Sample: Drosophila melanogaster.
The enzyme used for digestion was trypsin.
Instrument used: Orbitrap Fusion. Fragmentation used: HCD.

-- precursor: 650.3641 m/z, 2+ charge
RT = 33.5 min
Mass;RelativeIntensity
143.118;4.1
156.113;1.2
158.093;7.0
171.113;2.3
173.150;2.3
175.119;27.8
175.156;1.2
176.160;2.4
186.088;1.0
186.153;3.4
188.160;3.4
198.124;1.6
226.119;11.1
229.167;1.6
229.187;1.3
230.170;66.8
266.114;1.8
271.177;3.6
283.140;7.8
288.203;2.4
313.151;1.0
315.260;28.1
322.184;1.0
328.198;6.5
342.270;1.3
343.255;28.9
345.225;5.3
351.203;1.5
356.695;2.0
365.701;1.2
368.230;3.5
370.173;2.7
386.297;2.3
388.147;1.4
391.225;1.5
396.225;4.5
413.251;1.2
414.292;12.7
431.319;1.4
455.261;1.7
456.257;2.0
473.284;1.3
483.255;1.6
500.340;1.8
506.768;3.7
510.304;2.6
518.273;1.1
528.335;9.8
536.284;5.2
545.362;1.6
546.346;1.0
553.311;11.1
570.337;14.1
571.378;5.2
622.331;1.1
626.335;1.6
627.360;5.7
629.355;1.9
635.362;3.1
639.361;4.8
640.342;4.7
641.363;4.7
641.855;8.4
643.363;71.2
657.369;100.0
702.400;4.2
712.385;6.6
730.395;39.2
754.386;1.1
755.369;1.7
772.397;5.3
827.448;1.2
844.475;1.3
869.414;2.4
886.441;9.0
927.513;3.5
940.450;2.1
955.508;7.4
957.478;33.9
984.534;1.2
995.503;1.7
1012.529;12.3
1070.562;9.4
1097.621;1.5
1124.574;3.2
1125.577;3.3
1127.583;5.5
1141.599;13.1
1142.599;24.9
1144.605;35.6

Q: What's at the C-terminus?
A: Arginine, written R.

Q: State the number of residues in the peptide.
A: A total of 10 residues.

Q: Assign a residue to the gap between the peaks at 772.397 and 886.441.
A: The separation is 114.044, consistent with asparagine (N) at residue mass 114.043.

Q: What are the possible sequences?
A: [TMT6plex]-IANDSPQGIR (very strong)

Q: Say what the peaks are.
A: 143.118 is internal GI-CO, 158.093 is y1-NH3, 171.113 is internal GI, 175.119 is y1, 186.088 is internal AN, 198.124 is internal PQ-CO, 226.119 is internal PQ, 230.170 is tag ion, 271.177 is y2-NH3, 283.140 is internal PQG, 288.203 is y2, 313.151 is internal SPQ, 315.260 is a1, 328.198 is y3-NH3, 343.255 is b1, 345.225 is y3, 370.173 is internal SPQG, 386.297 is a2, 388.147 is internal ANDS, 396.225 is internal PQGI, 414.292 is b2, 456.257 is y4-NH3, 473.284 is y4, 500.340 is a3, 528.335 is b3, 553.311 is y5-NH3, 570.337 is y5, 626.335 is b4-NH3, 639.361 is y6-H2O, 640.342 is y6-NH3, 641.363 is p-H2O²⁺, 641.855 is p-NH3²⁺, 643.363 is b4, 657.369 is y6, 702.400 is a5, 712.385 is b5-H2O, 730.395 is b5, 754.386 is y7-H2O, 755.369 is y7-NH3, 772.397 is y7, 827.448 is b6, 869.414 is y8-NH3, 886.441 is y8, 927.513 is a7, 940.450 is y9-NH3, 955.508 is b7, 957.478 is y9, 984.534 is a8, 995.503 is b8-NH3, 1012.529 is b8